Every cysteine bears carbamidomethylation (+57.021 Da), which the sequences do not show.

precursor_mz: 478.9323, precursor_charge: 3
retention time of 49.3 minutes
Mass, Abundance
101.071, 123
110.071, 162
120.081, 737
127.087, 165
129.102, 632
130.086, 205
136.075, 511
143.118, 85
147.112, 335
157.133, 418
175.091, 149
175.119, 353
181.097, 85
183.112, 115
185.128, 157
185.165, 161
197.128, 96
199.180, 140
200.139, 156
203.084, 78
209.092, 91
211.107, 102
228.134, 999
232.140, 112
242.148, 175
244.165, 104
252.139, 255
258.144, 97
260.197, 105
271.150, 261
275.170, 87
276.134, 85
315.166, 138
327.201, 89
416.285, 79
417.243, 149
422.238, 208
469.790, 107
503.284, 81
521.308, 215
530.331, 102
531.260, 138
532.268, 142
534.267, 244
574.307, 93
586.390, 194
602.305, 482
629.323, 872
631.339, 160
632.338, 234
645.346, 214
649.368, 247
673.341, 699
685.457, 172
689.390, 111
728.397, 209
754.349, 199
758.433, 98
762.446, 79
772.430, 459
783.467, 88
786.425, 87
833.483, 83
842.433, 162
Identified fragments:
- 101.071: Imm-Q
- 120.081: Imm-F
- 129.102: y1-18
- 130.086: y1-17
- 136.075: Imm-Y
- 147.112: y1
- 258.144: y2-17
- 271.150: b2
- 275.170: y2
- 417.243: y7^2
- 422.238: y3
- 521.308: y4
- 531.260: b4
- 574.307: y10-17^2
- 602.305: b5
- 631.339: y11-17^2
- 632.338: y5-17
- 645.346: a6
- 649.368: y5
- 673.341: b6
- 758.433: a7
- 762.446: y6
- 786.425: b7
- 833.483: y7
Candidate sequences:
* RNPYAAIQVFQK (99%)
Formula: C66H103N19O17
Calculated monoisotopic mass: 1433.7779 Da
Precursor error: -2.0 ppm
Share of listed intensity explained: 44%
Cleavages seen: 9 of 11
Protein: Uncharacterized protein (A0A7M7GDK8)
Protein positions: 309-320
Species: Nasonia vitripennis
Precursor neutral mass: 1433.775 Da

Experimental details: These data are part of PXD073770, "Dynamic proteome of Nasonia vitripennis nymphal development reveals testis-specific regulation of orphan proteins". The sample comes from Nasonia vitripennis. Cleaved with trypsin. The measurements were made on Q Exactive HF.